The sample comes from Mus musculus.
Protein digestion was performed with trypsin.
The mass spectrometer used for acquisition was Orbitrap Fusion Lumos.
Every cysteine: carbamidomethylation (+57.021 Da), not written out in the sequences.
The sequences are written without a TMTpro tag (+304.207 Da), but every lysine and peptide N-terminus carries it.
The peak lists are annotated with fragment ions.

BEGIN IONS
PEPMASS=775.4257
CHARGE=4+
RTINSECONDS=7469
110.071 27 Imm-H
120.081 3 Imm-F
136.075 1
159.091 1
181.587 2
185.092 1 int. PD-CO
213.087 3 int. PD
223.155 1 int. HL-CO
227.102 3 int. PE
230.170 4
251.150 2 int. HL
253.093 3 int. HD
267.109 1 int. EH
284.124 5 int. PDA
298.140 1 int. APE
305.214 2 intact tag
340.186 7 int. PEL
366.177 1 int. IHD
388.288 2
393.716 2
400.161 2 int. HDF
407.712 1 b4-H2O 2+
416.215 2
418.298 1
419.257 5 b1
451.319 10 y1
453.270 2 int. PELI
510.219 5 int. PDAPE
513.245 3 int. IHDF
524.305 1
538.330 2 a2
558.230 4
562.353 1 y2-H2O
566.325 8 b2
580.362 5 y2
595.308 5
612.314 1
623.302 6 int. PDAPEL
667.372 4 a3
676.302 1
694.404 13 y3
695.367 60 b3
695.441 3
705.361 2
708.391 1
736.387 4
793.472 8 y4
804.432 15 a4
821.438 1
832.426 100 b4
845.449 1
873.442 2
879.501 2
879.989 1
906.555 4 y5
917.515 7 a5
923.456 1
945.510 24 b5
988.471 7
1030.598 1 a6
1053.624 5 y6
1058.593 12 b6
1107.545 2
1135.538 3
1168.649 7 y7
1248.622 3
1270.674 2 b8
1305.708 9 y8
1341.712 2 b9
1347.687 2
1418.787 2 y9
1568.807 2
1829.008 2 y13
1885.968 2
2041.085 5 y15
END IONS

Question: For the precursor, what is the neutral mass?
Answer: First m/z − 1.00728, then × 4: 3097.674 Da.

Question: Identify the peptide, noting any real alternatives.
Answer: {"NFEHLIPDAPELIHDFLVNEK": "very high"}